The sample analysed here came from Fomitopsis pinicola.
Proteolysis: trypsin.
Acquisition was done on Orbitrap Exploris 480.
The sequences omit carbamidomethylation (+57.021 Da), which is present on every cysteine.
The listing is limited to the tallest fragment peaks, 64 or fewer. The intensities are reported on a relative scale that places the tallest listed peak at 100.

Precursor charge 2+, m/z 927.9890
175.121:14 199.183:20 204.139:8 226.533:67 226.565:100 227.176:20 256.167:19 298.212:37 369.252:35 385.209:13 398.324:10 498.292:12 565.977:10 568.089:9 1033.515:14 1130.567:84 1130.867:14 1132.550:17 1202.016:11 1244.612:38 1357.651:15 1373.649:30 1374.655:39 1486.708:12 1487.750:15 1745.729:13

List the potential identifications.
IIAAIENPNDVCVISAR, 99%

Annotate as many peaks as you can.
ion	m/z
y10	1130.567
y12 13C	1374.655
y11	1244.612
b3	298.212
b4	369.252
y12	1373.649
a2	199.183
b2	227.176
internal-IAA	256.167
y9	1033.515
y1	175.121
internal-AAIE	385.209

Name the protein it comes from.
Small ribosomal subunit protein uS2 (RPS0, A0A165LE41, Daedalea quercina), residues 65 to 81; it is shared, with other genes numbering 1.

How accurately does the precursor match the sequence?
m/z (calc) = 927.9907; error = -1.9 ppm.

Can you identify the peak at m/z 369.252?
The ion b4 accounts for m/z 369.252: the first 4 residues (IIAA), charge 1+.